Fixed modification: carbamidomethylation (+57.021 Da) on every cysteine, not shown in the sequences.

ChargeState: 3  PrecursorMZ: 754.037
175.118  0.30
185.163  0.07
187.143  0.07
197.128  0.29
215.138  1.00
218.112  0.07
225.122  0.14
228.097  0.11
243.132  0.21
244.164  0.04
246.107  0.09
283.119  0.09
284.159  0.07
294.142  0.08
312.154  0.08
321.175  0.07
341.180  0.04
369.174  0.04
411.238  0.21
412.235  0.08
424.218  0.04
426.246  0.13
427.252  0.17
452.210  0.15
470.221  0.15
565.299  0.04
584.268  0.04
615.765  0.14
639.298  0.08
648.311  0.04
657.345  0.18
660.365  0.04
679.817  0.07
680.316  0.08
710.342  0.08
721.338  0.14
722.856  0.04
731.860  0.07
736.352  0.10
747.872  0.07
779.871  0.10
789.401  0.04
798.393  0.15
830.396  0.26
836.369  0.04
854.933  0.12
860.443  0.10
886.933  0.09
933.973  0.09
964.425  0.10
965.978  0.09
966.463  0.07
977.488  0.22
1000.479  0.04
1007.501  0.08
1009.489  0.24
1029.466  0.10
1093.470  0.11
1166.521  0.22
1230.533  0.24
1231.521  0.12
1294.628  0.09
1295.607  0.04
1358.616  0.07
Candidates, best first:
1. ELSGTLTSIKHEQDYM(ox)HVR (confident)
Chemical formula: C96H154N28O33S; Cleavages seen: 14 of 18; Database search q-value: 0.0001; Observed mass: 2259.089 Da; Order not fixed by the main ion series: E1-L2, G4-T5, Y15-M16, H17-V18
Ions assigned:
- 175.12: y(1)
- 215.14: a(2)
- 225.12: b(2)-H2O
- 228.10: internal-SGT-H2O
- 243.13: b(2)
- 246.11: internal-SGT
- 312.15: b(3)-H2O
- 369.17: b(4)-H2O
- 411.24: y(3)
- 470.22: b(5)-H2O
- 615.77: y(9)²⁺
- 657.35: y(5)-CH4SO
- 679.82: y(10)²⁺
- 680.32: y(10)²⁺ 13C
- 721.34: y(5)
- 736.35: y(11)²⁺
- 747.87: y(12)-CH4SO²⁺
- 779.87: y(12)²⁺
- 789.40: b(8)
- 798.39: y(13)-CH4SO²⁺
- 830.40: y(13)²⁺
- 836.37: y(6)
- 854.93: y(14)-CH4SO²⁺
- 886.93: y(14)²⁺
- 933.97: y(16)-CH4SO²⁺
- 964.43: y(7)
- 965.98: y(16)²⁺
- 977.49: y(17)-CH4SO²⁺
- 1000.48: y(17)-H2O²⁺
- 1009.49: y(17)²⁺
- 1029.47: y(8)-CH4SO
- 1093.47: y(8)
- 1166.52: y(9)-CH4SO
- 1230.53: y(9)
- 1294.63: y(10)-CH4SO
- 1358.62: y(10)

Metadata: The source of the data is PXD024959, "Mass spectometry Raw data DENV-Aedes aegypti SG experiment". The study covers Aedes aegypti and Dengue virus. The protease used was trypsin.